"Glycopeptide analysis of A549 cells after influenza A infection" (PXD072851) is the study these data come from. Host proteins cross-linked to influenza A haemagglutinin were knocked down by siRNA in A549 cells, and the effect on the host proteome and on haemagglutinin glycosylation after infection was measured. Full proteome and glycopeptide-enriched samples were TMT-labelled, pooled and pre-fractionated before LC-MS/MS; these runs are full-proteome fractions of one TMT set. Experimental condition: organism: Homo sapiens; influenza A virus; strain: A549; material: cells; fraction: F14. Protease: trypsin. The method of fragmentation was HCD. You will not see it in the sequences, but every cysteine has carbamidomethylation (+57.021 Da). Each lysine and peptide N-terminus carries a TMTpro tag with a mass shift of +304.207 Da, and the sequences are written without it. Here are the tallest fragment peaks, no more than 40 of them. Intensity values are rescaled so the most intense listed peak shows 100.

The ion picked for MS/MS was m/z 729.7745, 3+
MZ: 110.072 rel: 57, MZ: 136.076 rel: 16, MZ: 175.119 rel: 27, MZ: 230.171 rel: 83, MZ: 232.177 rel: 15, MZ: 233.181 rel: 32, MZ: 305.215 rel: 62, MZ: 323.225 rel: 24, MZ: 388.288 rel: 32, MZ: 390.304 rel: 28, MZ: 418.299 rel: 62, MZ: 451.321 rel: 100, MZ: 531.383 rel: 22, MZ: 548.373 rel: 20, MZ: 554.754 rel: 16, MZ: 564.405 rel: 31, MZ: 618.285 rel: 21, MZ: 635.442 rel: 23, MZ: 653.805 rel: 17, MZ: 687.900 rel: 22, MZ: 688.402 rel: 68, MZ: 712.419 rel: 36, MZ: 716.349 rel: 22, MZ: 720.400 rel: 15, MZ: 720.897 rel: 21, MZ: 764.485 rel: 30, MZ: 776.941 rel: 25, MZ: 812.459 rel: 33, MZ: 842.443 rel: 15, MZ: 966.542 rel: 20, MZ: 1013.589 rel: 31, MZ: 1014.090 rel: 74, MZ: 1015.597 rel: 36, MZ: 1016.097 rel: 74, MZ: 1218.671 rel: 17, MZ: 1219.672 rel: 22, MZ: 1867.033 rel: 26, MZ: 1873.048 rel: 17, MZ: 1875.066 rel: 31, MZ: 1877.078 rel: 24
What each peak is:
305.215	cleaved tag
390.304	a1
418.299	b1
451.321	y1
531.383	b2
564.405	y2
635.442	y3
712.419	b7++
764.485	y4
776.941	b8++
812.459	b9++
966.542	y6
Call: ILKEESDEALK
Estimated probability: 0.50
Competing matches: ILEKESDEALK 0.30; ILEEKSDEALK 0.20
More than one sequence is compatible with the scan.